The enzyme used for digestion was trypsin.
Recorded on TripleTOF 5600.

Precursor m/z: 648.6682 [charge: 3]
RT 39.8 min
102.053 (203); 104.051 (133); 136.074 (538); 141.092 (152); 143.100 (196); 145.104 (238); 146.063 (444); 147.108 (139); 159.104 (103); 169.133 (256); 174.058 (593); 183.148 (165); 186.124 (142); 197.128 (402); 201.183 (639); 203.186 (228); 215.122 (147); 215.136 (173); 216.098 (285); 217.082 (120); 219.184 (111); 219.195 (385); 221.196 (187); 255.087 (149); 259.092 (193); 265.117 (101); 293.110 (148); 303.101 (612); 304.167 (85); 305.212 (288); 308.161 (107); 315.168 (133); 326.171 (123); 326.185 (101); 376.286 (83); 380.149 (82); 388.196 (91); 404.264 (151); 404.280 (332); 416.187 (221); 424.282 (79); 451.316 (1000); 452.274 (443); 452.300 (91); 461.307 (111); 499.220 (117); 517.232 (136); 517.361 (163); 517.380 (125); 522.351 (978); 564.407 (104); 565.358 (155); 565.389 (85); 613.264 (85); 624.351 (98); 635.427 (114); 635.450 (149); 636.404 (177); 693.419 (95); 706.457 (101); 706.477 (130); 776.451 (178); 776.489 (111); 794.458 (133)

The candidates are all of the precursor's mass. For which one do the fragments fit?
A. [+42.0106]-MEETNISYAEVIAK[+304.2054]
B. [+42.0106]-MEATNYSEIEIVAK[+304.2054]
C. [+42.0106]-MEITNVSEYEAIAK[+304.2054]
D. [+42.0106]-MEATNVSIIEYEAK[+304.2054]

(C)

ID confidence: 99%
Ion assignments: Imm-E = 102.053, Imm-M = 104.051, Imm-Y = 136.074, a1 = 146.063, b1 = 174.058, b2 = 303.101, tag ion = 305.212, internal-TNV = 315.168, a3 = 388.196, b3 = 416.187, y1 = 451.316, b4-H2O = 499.220, b4 = 517.232, y2 = 522.351, b5-H2O = 613.264, y3 = 635.450, y4 = 706.477